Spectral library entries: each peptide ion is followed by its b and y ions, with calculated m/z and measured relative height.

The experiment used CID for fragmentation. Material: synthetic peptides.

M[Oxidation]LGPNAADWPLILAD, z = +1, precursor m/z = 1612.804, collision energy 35
(529.244,5) b(5)
(600.281,38) b(6)
(641.387,96) y(6)
(671.318,28) b(7)
(786.345,71) b(8)
(827.466,383) y(7)
(942.493,20) y(8)
(972.424,313) b(9)
(1013.530,32) y(9)
(1069.477,20) b(10)
(1084.567,12) y(10)
(1182.561,124) b(11)
(1198.610,3) y(11)
(1295.645,999) b(12)
(1295.663,999) y(12)
(1352.684,224) y(13)
(1408.729,546) b(13)
(1465.769,3) y(14)
(1479.766,625) b(14)

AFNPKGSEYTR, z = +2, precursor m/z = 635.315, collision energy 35
(219.113,64) b(2)
(276.167,11) y(2)
(328.156,1) y(5)^2
(333.156,56) b(3)
(356.667,1) y(6)^2
(416.203,1) b(8)^2
(420.714,188) y(7)^2
(430.208,13) b(4)
(439.230,128) y(3)
(469.241,632) y(8)^2
(497.735,3) b(9)^2
(526.262,561) y(9)^2
(548.259,7) b(10)^2
(558.303,11) b(5)
(568.273,35) y(4)
(599.796,107) y(10)^2
(615.325,23) b(6)
(655.305,94) y(5)
(702.357,10) b(7)
(712.326,793) y(6)
(831.400,60) b(8)
(840.421,109) y(7)
(937.474,999) y(8)
(994.463,13) b(9)
(1051.517,84) y(9)
(1095.510,18) b(10)
(1198.585,1) y(10)

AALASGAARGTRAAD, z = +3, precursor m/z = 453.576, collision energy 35
(134.045,45) y(1)
(143.081,73) b(2)
(205.082,16) y(2)
(256.166,149) b(3)
(267.138,2) y(5)^2
(276.119,2) y(3)
(295.648,1) y(6)^2
(327.203,103) b(4)
(373.699,18) y(7)^2
(385.219,30) b(9)^2
(409.217,69) y(8)^2
(414.235,56) b(5)
(432.220,72) y(4)
(444.736,236) y(9)^2
(464.254,14) b(11)^2
(471.256,7) b(6)
(473.247,249) y(10)^2
(516.763,737) y(11)^2
(533.268,9) y(5)
(542.293,15) b(7)
(542.305,15) b(12)^2
(552.281,908) y(12)^2
(577.823,51) b(13)^2
(590.289,14) y(6)
(608.823,999) y(13)^2
(613.330,230) b(8)
(613.342,230) b(14)^2
(644.342,52) y(14)^2
(817.427,1) y(8)
(826.453,1) b(10)

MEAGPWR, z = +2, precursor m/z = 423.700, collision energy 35
(175.119,14) y(1)
(258.140,6) y(4)^2
(261.090,487) b(2)
(293.658,3) y(5)^2
(332.127,122) b(3)
(358.180,3) y(6)^2
(361.198,8) y(2)
(389.149,45) b(4)
(458.251,71) y(3)
(486.202,1) b(5)
(515.273,225) y(4)
(586.310,999) y(5)
(672.281,16) b(6)
(715.352,165) y(6)

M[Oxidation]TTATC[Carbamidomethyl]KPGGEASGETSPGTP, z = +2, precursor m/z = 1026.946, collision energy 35
(350.138,1) b(3)
(371.193,92) y(4)
(421.175,7) b(4)
(458.225,31) y(5)
(511.226,1) b(10)^2
(522.223,7) b(5)
(559.272,12) y(6)
(611.266,1) b(12)^2
(682.253,20) b(6)
(683.292,7) b(14)^2
(686.323,2) y(15)^2
(688.315,4) y(7)
(745.336,4) y(8)
(747.814,7) b(15)^2
(766.338,2) y(16)^2
(798.337,6) b(16)^2
(810.348,88) b(7)
(816.862,8) y(17)^2
(841.853,42) b(17)^2
(852.381,5) y(18)^2
(890.380,17) b(18)^2
(902.905,9) y(19)^2
(903.405,12) y(10)
(907.401,1) b(8)
(918.891,68) b(19)^2
(953.428,7) y(20)^2
(964.423,14) b(9)
(969.414,999) b(20)^2
(1032.448,1) y(11)
(1089.469,5) y(12)
(1150.487,40) b(11)
(1221.524,50) b(12)
(1243.544,142) y(14)
(1308.556,48) b(13)
(1365.577,16) b(14)
(1371.639,35) y(15)
(1494.620,85) b(15)
(1531.669,24) y(16)
(1595.668,118) b(16)
(1632.717,47) y(17)
(1682.700,564) b(17)
(1703.754,20) y(18)
(1804.802,2) y(19)
(1836.774,8) b(19)

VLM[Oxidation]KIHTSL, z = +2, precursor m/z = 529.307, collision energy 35
(213.160,332) b(2)
(219.134,124) y(2)
(301.191,1) b(5)^2
(320.182,172) y(3)
(360.195,180) b(3)
(369.720,53) b(6)^2
(420.244,257) b(7)^2
(423.231,925) y(7)^2
(457.241,328) y(4)
(463.760,669) b(8)^2
(479.773,999) y(8)^2
(488.290,734) b(4)
(570.325,157) y(5)
(601.374,231) b(5)
(698.420,427) y(6)
(738.433,484) b(6)
(839.481,149) b(7)
(845.455,898) y(7)
(926.513,12) b(8)
(958.539,27) y(8)

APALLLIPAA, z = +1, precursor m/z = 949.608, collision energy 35
(353.218,11) b(4)
(371.229,3) y(4)
(466.302,50) b(5)
(484.313,1) y(5)
(579.386,385) b(6)
(597.397,1) y(6)
(692.471,999) b(7)
(710.481,2) y(7)
(781.518,1) y(8)
(789.523,12) b(8)
(860.560,39) b(9)
(878.571,1) y(9)

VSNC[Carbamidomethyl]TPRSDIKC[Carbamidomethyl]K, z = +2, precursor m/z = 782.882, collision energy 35
(301.151,10) b(3)
(307.143,336) y(2)
(375.694,1) y(6)^2
(408.195,2) b(7)^2
(435.238,89) y(3)
(451.711,4) b(8)^2
(461.181,23) b(4)
(502.271,3) y(8)^2
(509.225,8) b(9)^2
(548.323,507) y(4)
(562.229,33) b(5)
(565.767,6) b(10)^2
(629.814,57) b(11)^2
(632.810,51) y(10)^2
(659.282,3) b(6)
(663.349,21) y(5)
(689.832,171) y(11)^2
(709.829,703) b(12)^2
(733.348,201) y(12)^2
(750.381,78) y(6)
(815.383,45) b(7)
(902.415,22) b(8)
(906.483,11) y(7)
(1003.535,208) y(8)
(1017.442,999) b(9)
(1104.583,68) y(9)
(1130.526,286) b(10)
(1258.621,598) b(11)
(1264.614,28) y(10)
(1378.657,5) y(11)
(1418.651,4) b(12)
(1465.689,4) y(12)

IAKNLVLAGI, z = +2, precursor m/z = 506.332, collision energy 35
(185.128,141) b(2)
(189.123,436) y(2)
(260.160,328) y(3)
(270.679,2) b(5)^2
(313.223,31) b(3)
(320.213,4) b(6)^2
(373.245,720) y(4)
(376.755,49) b(7)^2
(412.274,228) b(8)^2
(440.784,315) b(9)^2
(449.790,15) y(9)^2
(472.313,306) y(5)
(540.350,309) b(5)
(585.397,21) y(6)
(639.419,999) b(6)
(699.440,49) y(7)
(752.503,725) b(7)
(823.540,836) b(8)
(827.535,305) y(8)
(880.561,212) b(9)
(898.572,79) y(9)

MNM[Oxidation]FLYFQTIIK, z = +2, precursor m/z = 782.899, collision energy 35
(246.091,36) b(2)
(260.197,41) y(2)
(373.281,42) y(3)
(375.231,10) y(6)^2
(393.126,122) b(3)
(456.763,8) y(7)^2
(474.329,167) y(4)
(513.305,7) y(8)^2
(540.195,114) b(4)
(602.387,182) y(5)
(653.279,293) b(5)
(660.357,237) y(10)^2
(717.378,166) y(11)^2
(749.456,621) y(6)
(816.342,152) b(6)
(912.519,999) y(7)
(963.410,68) b(7)
(1025.603,392) y(8)
(1091.469,78) b(8)
(1172.671,459) y(9)
(1192.517,36) b(9)
(1305.601,98) b(10)
(1319.707,124) y(10)
(1418.685,156) b(11)
(1433.750,16) y(11)